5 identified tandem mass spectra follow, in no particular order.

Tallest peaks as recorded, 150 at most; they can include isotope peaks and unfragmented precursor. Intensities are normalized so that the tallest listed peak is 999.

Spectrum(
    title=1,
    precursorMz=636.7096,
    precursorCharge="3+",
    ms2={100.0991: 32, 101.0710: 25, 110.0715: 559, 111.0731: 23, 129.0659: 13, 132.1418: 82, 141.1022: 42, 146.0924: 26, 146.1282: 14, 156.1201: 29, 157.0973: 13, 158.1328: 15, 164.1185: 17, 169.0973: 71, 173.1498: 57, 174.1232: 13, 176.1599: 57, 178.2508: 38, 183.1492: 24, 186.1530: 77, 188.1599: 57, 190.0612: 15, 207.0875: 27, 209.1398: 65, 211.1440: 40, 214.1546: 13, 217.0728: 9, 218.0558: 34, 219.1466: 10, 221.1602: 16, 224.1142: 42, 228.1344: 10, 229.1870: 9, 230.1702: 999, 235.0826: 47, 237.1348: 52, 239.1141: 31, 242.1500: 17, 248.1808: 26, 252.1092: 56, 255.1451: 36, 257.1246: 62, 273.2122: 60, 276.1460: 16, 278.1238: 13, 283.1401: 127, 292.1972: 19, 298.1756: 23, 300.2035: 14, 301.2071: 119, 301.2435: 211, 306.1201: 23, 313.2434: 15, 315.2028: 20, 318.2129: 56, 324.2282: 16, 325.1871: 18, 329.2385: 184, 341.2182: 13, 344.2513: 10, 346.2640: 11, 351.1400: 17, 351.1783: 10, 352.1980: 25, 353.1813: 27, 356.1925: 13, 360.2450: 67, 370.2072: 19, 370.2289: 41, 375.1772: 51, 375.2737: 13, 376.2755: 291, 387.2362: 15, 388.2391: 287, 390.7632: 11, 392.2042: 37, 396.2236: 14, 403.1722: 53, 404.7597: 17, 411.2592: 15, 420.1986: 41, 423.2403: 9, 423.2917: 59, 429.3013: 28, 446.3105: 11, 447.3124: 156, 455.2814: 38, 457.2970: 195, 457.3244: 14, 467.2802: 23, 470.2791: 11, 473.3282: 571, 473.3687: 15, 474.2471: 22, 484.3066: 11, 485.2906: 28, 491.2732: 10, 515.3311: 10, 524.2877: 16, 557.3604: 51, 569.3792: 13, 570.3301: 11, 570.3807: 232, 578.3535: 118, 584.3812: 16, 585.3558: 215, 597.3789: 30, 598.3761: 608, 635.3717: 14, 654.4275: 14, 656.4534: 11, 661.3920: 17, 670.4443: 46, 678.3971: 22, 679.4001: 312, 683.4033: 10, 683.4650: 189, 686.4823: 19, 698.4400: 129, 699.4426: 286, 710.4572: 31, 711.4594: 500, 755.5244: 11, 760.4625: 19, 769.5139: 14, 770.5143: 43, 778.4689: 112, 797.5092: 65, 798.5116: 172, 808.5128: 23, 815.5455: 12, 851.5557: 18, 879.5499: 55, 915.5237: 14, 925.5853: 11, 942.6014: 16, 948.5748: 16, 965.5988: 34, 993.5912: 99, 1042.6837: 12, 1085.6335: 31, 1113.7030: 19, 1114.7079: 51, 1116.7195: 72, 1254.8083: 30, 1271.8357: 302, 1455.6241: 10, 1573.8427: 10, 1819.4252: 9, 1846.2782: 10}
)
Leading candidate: (tmt)-ASPLLPANHVTMAK(tmt), probability 99%
Calculated monoisotopic mass: 1907.1068 Da; Matched intensity: 53%
Fragment annotation: imm. H at 110.0715 | imm. H isotope at 111.0731 | tag ion at 230.1702 | a1 at 273.2122 | PAN internal at 283.1401 | SPL internal at 298.1756 | b1 at 301.2071 | PLL internal at 324.2282 | NHV internal at 351.1783 | a2 at 360.2450 | b2-H2O at 370.2289 | y1 at 376.2755 | b2 at 388.2391 | LPAN internal at 396.2236 | SPLL internal at 411.2592 | PANH internal at 420.1986 | y2-H2O at 429.3013 | y2 at 447.3124 | a3 at 457.2970 | b3-H2O at 467.2802 | b3 at 485.2906 | a4 at 570.3807 | y3 at 578.3535 | b4 at 598.3761 | y4-H2O at 661.3920 | y4 at 679.4001 | a5 at 683.4650 | b5 at 711.4594 | y5-H2O at 760.4625 | y5 at 778.4689 | b6 at 808.5128 | a7 at 851.5557 | b7 at 879.5499 | y6 at 915.5237 | a8 at 965.5988 | b8 at 993.5912

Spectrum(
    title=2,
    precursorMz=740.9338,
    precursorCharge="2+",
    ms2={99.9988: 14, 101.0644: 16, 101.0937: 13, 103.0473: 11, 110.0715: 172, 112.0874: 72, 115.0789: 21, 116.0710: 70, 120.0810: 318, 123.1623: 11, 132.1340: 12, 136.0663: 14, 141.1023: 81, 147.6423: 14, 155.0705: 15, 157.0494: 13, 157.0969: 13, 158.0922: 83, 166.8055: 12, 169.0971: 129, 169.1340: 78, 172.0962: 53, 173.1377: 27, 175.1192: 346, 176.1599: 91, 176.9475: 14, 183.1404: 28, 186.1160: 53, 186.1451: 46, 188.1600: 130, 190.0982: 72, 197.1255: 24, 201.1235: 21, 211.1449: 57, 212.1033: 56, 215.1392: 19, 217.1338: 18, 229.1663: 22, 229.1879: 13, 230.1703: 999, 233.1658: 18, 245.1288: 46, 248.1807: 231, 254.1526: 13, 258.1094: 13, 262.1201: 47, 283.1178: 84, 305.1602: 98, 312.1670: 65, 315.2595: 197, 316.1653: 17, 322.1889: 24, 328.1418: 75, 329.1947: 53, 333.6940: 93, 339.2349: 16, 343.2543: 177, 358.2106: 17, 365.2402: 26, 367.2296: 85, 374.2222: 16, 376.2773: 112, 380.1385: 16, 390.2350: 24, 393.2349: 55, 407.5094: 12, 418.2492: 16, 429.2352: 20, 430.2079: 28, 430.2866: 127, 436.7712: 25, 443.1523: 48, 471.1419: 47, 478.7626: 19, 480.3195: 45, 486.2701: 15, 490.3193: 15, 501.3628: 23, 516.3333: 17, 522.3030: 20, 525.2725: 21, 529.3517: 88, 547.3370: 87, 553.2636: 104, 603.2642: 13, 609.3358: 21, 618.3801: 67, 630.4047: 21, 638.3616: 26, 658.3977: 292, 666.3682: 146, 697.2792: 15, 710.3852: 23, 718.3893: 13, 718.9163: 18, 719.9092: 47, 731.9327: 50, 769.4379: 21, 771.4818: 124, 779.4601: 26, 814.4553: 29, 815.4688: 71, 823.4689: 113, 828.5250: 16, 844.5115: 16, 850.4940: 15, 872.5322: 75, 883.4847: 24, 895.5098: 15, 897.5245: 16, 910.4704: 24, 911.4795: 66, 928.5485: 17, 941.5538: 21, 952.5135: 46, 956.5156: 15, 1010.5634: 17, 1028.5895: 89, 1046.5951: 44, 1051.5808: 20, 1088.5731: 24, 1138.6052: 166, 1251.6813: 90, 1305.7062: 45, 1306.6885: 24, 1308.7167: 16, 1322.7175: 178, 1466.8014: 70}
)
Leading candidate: (tmt)-LSVELTSSLFR, probability 99%
Calculated monoisotopic mass: 1479.8500 Da; Matched intensity: 47%
Fragment annotation: imm. R-NH3 at 112.0874 | imm. F at 120.0810 | y1-NH3 at 158.0922 | y1 at 175.1192 | tag ion at 230.1703 | y2-NH3 at 305.1602 | a1 at 315.2595 | y2 at 322.1889 | b1 at 343.2543 | y3-NH3 at 418.2492 | SVEL internal at 429.2352 | b2 at 430.2866 | a3 at 501.3628 | y4 at 522.3030 | b3 at 529.3517 | y5 at 609.3358 | a4 at 630.4047 | b4 at 658.3977 | y6 at 710.3852 | p-H2O++ at 731.9327 | b5 at 771.4818 | y7 at 823.4689 | b6 at 872.5322 | b7-H2O at 941.5538 | y8 at 952.5135 | b8-H2O at 1028.5895 | b8 at 1046.5951 | y9 at 1051.5808 | y10 at 1138.6052

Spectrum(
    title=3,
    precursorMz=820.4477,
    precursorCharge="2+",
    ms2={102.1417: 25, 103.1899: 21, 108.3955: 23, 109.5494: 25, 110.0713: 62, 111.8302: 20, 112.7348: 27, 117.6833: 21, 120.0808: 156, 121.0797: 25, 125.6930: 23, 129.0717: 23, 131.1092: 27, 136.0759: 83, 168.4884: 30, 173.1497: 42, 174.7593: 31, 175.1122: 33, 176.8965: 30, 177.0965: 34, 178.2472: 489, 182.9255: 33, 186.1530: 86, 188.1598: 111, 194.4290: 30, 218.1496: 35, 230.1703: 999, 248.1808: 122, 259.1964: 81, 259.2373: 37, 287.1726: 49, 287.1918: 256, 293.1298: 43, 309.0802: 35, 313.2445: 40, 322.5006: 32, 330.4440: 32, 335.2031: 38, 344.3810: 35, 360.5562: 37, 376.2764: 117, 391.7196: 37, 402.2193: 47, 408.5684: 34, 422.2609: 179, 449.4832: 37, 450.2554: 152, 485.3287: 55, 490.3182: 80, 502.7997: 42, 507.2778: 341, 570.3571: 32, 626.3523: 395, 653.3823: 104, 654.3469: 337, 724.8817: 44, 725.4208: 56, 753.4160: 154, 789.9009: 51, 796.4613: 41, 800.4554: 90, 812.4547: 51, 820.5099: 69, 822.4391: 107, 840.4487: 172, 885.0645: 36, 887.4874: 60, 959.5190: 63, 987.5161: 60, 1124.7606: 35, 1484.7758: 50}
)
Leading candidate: (tmt)-GYGFVSFYNK(tmt), probability 99%
Calculated monoisotopic mass: 1638.8812 Da; Matched intensity: 63%
Fragment annotation: imm. F at 120.0808 | imm. Y at 136.0759 | tag ion at 230.1703 | a1 at 259.1964 | b1 at 287.1918 | y1 at 376.2764 | a2 at 422.2609 | b2 at 450.2554 | y2 at 490.3182 | b3 at 507.2778 | a4 at 626.3523 | y3 at 653.3823 | b4 at 654.3469 | a5 at 725.4208 | b5 at 753.4160 | y4 at 800.4554 | a6 at 812.4547 | b6-H2O at 822.4391 | b6 at 840.4487 | y5 at 887.4874 | a7 at 959.5190 | b7 at 987.5161

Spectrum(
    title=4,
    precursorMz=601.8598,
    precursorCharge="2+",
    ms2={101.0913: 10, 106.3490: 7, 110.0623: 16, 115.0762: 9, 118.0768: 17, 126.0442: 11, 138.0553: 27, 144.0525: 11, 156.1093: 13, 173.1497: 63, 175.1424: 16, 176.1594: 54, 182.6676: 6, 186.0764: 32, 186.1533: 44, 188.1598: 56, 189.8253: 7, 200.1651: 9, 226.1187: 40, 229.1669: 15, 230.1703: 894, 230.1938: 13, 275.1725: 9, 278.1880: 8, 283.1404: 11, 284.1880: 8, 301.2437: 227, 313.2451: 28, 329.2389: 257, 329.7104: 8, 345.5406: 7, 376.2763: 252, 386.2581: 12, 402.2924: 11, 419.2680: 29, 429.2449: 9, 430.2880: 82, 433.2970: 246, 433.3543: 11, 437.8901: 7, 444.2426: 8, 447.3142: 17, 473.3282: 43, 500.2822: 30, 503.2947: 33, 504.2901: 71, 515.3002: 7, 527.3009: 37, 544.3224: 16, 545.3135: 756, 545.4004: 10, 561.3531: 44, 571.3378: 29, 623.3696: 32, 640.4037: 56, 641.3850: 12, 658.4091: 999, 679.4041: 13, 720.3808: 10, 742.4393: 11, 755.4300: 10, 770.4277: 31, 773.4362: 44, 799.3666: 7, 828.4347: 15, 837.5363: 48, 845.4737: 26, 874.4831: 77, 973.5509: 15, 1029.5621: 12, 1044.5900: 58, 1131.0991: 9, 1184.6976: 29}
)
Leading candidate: (tmt)-VTDPQGK(tmt), probability 99%
Calculated monoisotopic mass: 1201.7072 Da; Matched intensity: 78%
Fragment annotation: PQ internal at 226.1187 | tag ion at 230.1703 | PQG internal at 283.1404 | a1 at 301.2437 | b1 at 329.2389 | y4++ at 329.7104 | y1 at 376.2763 | a2 at 402.2924 | b2 at 430.2880 | y2 at 433.2970 | b3-H2O at 527.3009 | b3 at 545.3135 | y3 at 561.3531 | y4-NH3 at 641.3850 | y4 at 658.4091 | y5-H2O at 755.4300 | b5 at 770.4277 | y5 at 773.4362 | y6 at 874.4831

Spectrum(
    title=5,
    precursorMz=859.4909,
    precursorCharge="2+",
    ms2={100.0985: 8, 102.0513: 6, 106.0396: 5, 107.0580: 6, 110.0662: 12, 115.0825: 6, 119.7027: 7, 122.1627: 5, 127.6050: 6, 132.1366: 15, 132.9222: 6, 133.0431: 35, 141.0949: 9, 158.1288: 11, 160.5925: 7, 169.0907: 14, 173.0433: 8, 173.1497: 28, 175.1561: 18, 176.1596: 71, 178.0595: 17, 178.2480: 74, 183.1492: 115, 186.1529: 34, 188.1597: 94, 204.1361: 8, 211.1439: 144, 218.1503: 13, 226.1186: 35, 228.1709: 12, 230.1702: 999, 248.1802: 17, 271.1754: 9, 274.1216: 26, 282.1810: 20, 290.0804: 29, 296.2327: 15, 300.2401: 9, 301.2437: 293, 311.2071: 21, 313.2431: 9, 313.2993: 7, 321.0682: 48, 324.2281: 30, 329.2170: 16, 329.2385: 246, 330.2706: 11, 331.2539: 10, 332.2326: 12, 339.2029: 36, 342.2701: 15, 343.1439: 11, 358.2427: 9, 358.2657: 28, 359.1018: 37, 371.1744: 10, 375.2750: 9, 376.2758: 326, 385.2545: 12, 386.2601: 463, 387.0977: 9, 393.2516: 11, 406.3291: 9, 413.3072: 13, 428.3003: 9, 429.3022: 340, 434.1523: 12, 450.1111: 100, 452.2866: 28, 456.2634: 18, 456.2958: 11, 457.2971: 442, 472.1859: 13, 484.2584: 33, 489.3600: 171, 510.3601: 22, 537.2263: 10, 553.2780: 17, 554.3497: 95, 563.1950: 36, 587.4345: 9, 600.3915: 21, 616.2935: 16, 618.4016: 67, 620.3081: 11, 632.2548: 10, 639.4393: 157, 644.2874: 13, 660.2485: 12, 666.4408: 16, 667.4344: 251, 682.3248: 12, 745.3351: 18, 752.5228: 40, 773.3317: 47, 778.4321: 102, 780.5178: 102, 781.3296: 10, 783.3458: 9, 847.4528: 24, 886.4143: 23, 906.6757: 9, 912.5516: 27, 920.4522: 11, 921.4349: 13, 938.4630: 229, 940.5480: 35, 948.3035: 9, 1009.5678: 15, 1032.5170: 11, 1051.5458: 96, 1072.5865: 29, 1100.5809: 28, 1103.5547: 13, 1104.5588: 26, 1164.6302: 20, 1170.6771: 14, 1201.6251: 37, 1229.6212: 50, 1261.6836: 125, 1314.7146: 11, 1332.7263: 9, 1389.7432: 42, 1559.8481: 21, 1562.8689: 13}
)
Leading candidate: (tmt)-VGAPLIC(cam)C(cam)EIK(tmt), probability 99%
Calculated monoisotopic mass: 1716.9672 Da; Matched intensity: 82%
Fragment annotation: imm. C(cam) at 133.0431 | PL-CO internal at 183.1492 | PL internal at 211.1439 | GAP internal at 226.1186 | tag ion at 230.1702 | IC(cam) internal at 274.1216 | APL internal at 282.1810 | C(cam)E internal at 290.0804 | a1 at 301.2437 | C(cam)C(cam) internal at 321.0682 | PLI internal at 324.2281 | b1 at 329.2385 | GAPL internal at 339.2029 | a2 at 358.2657 | y1 at 376.2758 | b2 at 386.2601 | a3 at 429.3022 | IC(cam)C(cam) internal at 434.1523 | C(cam)C(cam)E internal at 450.1111 | b3 at 457.2971 | PLIC(cam) internal at 484.2584 | y2 at 489.3600 | b4 at 554.3497 | IC(cam)C(cam)E internal at 563.1950 | y3-H2O at 600.3915 | y3 at 618.4016 | a5 at 639.4393 | PLIC(cam)C(cam) internal at 644.2874 | b5 at 667.4344 | a6 at 752.5228 | PLIC(cam)C(cam)E internal at 773.3317 | y4 at 778.4321 | b6 at 780.5178 | a7 at 912.5516 | y5-H2O at 920.4522 | y5-NH3 at 921.4349 | y5 at 938.4630 | b7 at 940.5480 | y6 at 1051.5458 | a8 at 1072.5865 | b8 at 1100.5809 | y7 at 1164.6302 | a9 at 1201.6251 | b9 at 1229.6212 | y8 at 1261.6836 | y9-H2O at 1314.7146 | y9 at 1332.7263 | y10 at 1389.7432

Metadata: The sample derives from Homo sapiens. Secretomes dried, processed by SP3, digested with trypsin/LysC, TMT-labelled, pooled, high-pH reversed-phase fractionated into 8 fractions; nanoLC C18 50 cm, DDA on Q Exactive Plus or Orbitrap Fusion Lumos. Proteins were digested with trypsin.